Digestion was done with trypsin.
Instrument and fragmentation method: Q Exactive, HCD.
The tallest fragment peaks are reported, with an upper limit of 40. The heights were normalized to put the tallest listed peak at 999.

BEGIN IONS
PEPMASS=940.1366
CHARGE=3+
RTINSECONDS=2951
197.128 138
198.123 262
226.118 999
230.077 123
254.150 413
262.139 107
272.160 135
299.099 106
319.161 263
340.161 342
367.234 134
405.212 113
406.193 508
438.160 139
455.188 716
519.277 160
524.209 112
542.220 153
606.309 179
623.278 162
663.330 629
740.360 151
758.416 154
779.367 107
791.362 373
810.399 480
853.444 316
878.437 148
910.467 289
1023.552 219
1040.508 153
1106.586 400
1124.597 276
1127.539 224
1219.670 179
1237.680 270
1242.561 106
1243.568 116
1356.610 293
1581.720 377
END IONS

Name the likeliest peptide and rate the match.
#1 KFESTFLGLTIPQNDSVMFGSLSGDK [confident]

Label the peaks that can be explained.
198.123	internal PQ-CO
226.118	internal PQ
230.077	internal ND
254.150	internal GLT-H2O
262.139	y2+
272.160	internal GLT
319.161	y3+
340.161	internal PQN
405.212	b3+
406.193	y4+
455.188	internal PQND
519.277	y5+
542.220	internal PQNDS
606.309	y6+
663.330	y7+
740.360	b6+
791.362	y15++
810.399	y8+
853.444	b7+
910.467	b8+
1023.552	b9+
1040.508	y10+
1106.586	b10-H2O+
1124.597	b10+
1127.539	y11+
1219.670	b11-H2O+
1237.680	b11+
1242.561	y12+
1243.568	y12+ 13C
1356.610	y13+
1581.720	y15+

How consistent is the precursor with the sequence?
Taking 940.1371 as the calculated m/z, the error equals -0.5 ppm.

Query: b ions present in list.
b3, b6, b7, b8, b9, b10 and b11.

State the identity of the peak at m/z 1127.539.
The peak at m/z 1127.539 belongs to y11+, i.e. the last 11 residues (SVMFGSLSGDK), charge 1+.

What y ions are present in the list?
y2, y3, y4, y5, y6, y7, y8, y10, y11, y12, y13 and y15.